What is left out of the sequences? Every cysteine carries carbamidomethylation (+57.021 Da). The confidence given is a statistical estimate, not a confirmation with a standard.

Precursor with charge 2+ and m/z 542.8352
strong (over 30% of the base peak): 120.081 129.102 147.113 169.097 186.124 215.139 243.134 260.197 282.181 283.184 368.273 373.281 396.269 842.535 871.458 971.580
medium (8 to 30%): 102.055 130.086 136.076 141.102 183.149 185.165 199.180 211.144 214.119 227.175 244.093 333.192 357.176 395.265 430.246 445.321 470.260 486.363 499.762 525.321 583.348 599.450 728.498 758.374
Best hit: LENEIILIK
Reliability: high
Mods: none | Precursor mass error: +1.7 ppm | Bonds covered: 8 of 8 | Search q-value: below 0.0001 | Residues the ladder does not order: none
Annotation:
ion	m/z
Imm-E	102.055
y(1)-H2O	129.102
y(1)-NH3	130.086
y(1)	147.113
a(2)	215.139
b(2)	243.134
y(2)	260.197
b(3)	357.176
y(3)	373.281
int. NEII	470.260
y(4)	486.363
y(5)	599.450
y(6)	728.498
y(7)	842.535
y(8)	971.580

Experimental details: Proteins were subjected to digestion with trypsin. Run on Orbitrap Exploris 480, fragmented with HCD.